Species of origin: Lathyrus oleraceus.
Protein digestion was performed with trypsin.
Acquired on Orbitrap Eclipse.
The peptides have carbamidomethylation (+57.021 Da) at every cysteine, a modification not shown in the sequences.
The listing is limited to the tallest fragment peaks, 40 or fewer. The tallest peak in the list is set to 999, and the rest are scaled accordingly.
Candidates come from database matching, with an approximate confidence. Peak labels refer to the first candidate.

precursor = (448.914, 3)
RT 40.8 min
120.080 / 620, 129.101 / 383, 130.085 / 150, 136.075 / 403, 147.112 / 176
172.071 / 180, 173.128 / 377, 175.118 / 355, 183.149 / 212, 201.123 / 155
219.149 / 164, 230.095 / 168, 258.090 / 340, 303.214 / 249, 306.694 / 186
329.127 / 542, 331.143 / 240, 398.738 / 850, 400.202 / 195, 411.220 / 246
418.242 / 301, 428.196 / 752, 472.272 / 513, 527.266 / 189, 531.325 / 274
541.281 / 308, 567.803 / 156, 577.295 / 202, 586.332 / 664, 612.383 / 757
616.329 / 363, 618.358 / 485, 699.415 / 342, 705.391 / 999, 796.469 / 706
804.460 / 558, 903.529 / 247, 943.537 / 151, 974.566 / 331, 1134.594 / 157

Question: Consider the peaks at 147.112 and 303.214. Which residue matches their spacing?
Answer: They sit 156.102 apart, and that matches arginine (R) (residue mass 156.101).

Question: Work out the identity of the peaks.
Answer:
y1+ 147.112
y2+ 303.214
y3+ 418.242
y4+ 531.325
y5+ 618.358
y6+ 705.391
y7+ 804.460
y8+ 903.529
y9+ 974.566
y10+ 1134.594
y10++ 567.803
y11++ 616.329
y11+++ 411.220
b5+ 541.281
y1-H2O+ 129.101
y1-NH3+ 130.085
a2+ 183.149
PCA internal 329.127
CAV internal 331.143
PCAV internal 428.196
PCAVV internal 527.266

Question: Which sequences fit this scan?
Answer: IPCAVVSSLDRK
Chance of being right: 0.99